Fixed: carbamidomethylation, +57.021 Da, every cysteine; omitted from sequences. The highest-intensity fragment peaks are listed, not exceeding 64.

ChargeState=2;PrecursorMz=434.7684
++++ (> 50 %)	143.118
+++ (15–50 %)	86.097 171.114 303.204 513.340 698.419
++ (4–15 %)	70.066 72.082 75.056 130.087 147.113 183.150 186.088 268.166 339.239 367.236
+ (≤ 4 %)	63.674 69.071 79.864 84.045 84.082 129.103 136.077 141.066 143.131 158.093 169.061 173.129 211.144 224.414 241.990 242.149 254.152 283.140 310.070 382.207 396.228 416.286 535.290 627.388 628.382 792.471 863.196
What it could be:
  GIANPIGVK [0.99]
Chemical formula: C39H69N11O11
Precursor error: +5.1 ppm
Matched intensity: 86%
Backbone bonds with an ion: 6 of 8
Protein: Phospho-2-dehydro-3-deoxyheptonate aldolase (SMACR_04834, A0A8S8ZV66)
Protein positions: 300-308
Protein's organism: Sordaria macrospora
Neutral mass: 867.522 Da
Peaks accounted for: 147.113 = y1 | 303.204 = y3 | 416.286 = y4 | 513.340 = y5 | 627.388 = y6 | 698.419 = y7 | 171.114 = b2 | 242.149 = b3 | 129.103 = y1-H2O | 130.087 = y1-NH3 | 143.118 = a2 | 158.093 = internal-AN-CO | 183.150 = internal-PI-CO | 186.088 = internal-AN | 211.144 = internal-PI | 268.166 = internal-PIG | 283.140 = internal-ANP | 367.236 = internal-PIGV | 382.207 = internal-NPIG | 396.228 = internal-IANP | 70.066 = P immonium | 72.082 = V immonium | 84.082 = K-NH3 immonium | 86.097 = L/I immonium

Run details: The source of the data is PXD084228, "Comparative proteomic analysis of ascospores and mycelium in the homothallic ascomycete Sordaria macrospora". The sample under study is from Sordaria macrospora. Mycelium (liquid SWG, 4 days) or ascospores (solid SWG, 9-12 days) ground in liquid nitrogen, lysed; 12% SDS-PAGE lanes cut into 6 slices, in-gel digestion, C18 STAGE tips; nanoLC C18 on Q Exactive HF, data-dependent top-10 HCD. Recorded for this sample: genotype: wild type; medium: SWG medium. Protease for the digest: trypsin. Recorded with HCD fragmentation (instrument: Q Exactive HF).